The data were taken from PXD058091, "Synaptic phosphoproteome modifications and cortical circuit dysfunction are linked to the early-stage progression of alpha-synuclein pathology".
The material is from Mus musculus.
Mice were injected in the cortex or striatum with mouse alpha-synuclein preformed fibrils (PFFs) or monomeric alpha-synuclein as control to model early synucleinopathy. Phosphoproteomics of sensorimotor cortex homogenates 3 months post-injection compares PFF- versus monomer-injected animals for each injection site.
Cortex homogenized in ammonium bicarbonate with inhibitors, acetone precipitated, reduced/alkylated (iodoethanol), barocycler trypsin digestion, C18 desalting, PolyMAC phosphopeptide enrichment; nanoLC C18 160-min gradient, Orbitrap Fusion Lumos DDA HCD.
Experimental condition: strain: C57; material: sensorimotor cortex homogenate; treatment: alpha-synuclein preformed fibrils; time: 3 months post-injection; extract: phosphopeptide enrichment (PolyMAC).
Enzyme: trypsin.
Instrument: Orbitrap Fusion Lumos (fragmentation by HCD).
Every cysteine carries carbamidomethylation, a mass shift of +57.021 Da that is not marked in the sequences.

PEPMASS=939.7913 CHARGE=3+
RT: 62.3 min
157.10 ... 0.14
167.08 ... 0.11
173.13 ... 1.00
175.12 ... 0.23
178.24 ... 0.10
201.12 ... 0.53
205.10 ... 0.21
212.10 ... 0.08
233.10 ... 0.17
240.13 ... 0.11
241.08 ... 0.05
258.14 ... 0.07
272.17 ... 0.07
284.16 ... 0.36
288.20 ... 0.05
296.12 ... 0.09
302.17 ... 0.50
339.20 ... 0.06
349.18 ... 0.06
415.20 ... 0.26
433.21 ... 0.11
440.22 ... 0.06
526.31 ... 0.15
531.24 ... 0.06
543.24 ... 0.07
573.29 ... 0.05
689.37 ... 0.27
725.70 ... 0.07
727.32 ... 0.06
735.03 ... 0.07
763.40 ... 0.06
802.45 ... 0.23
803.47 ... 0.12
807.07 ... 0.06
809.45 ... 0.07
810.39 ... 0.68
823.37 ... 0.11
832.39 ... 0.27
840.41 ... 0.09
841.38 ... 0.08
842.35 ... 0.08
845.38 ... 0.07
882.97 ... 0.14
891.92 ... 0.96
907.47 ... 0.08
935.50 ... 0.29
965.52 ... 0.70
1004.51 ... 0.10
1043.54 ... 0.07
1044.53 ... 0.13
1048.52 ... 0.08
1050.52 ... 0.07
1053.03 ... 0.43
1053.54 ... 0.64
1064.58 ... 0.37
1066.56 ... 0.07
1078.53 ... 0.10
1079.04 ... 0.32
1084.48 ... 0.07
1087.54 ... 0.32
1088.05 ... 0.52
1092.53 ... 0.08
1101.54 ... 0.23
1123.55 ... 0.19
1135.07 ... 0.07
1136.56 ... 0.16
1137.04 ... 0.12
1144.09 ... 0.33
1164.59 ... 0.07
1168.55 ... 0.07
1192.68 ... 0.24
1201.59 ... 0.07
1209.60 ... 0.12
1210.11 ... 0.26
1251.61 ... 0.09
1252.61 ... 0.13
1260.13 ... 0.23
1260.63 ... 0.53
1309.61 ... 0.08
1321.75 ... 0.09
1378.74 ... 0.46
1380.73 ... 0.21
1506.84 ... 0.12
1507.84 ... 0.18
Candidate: TVTMIS(ph)PEDEQKGEKVYLYTHLR
Match probability: 99%
Formula: C121H194N31O42PS
Monoisotopic mass: 2816.3456 Da
Matched intensity: 61%
Cleavages seen: 16 of 22
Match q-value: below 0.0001
Precursor neutral mass: 2816.352 Da
Order not fixed by the main ion series: T1-V2, I5-S6, E8-Q11, T20-H21
Peaks accounted for: a2 at 173.13; y1 at 175.12; b2 at 201.12; internal-TM-CO at 205.10; internal-TM at 233.10; internal-EK-H2O at 240.13; internal-EK at 258.14; b3-H2O at 284.16; y2 at 288.20; b3 at 302.17; b4-H2O at 415.20; b4 at 433.21; internal-YLY at 440.22; y4 at 526.31; y5 at 689.37; internal-PEDEQK at 727.32; y6 at 802.45; y13-NH3++ at 809.45; y7 at 965.52; y16++ at 1004.51; y17-NH3++ at 1044.53; y17++ at 1053.03; y17++ 13C at 1053.54; y8 at 1064.58; y18-H3PO4++ at 1087.54; y18-H3PO4++ 13C at 1088.05; y19-H3PO4++ at 1144.09; y9 at 1192.68; y20-H3PO4++ at 1209.60; y20-H3PO4++ 13C at 1210.11; y21-H3PO4++ at 1260.13; y21-H3PO4++ 13C at 1260.63; y10 at 1321.75; y11 at 1378.74; y12 at 1506.84; y12 13C at 1507.84
Likely interfering peptide: HGGYQPSDEHKTDLNPDNLQGGDDLDPNYVLSSR, 4+, precursor 939.18. Ions: y3 at 349.18; b8 at 842.35; y8 at 935.50; y9 at 1050.52